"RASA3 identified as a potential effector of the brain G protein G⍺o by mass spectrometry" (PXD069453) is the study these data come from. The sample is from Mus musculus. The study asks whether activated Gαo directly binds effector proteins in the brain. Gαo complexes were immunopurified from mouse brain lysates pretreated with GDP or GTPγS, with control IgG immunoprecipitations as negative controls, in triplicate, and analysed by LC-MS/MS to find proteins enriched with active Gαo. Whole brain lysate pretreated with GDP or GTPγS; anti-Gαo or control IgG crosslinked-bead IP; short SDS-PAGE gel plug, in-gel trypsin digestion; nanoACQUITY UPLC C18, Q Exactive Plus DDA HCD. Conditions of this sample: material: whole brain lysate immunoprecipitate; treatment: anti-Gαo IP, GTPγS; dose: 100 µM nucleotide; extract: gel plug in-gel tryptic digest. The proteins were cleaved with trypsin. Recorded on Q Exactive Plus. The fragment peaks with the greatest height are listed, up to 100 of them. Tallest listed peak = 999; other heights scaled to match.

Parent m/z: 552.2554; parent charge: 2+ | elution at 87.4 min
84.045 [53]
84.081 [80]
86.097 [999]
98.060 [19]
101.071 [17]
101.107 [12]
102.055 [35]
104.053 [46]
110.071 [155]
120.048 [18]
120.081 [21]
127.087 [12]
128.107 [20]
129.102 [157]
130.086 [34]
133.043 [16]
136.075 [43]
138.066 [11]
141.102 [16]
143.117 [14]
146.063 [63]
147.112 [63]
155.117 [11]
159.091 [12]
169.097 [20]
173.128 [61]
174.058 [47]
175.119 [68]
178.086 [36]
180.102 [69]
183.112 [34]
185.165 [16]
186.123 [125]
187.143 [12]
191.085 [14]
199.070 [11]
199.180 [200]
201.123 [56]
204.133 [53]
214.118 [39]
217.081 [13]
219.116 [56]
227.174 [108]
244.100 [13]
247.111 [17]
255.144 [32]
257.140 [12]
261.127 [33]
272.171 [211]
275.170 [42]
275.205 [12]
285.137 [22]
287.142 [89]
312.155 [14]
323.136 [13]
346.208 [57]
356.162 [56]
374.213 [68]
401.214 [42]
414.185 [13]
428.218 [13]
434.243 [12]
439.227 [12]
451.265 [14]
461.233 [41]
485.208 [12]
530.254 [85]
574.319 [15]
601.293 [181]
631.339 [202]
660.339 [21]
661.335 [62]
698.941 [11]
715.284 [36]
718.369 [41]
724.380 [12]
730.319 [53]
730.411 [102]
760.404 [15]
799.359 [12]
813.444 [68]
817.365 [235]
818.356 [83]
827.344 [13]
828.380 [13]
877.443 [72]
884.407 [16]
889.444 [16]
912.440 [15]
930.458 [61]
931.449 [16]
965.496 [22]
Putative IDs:
1. (ac)-MLSEAEEPR - confident
Share of listed intensity explained: 48%
Backbone bonds with an ion: 7 of 8
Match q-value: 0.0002
Protein match: Tumor necrosis factor alpha-induced protein 8 (Tnfaip8, Q921Z5)
Residues: 1-9
Measured neutral mass: 1102.496 Da
Stretches of unproven order: S3-E4
Annotated peaks: immonium L/I at 86.097; y7 at 817.365; y2 at 272.171; y5 at 601.293; b2 at 287.142; y4 at 530.254; y1 at 175.119; a1 at 146.063; internal LS-CO at 173.128; y8 at 930.458; internal LS at 201.123; b3-H2O at 356.162; immonium E-H2O at 84.045; b1 at 174.058; immonium M at 104.053; y3 at 401.214; immonium E at 102.055; internal LS-H2O at 183.112; y2-NH3 at 255.144; y8-H2O at 912.440; internal SE at 217.081; y7-H2O at 799.359; b4-H2O at 485.208; internal SE-H2O at 199.070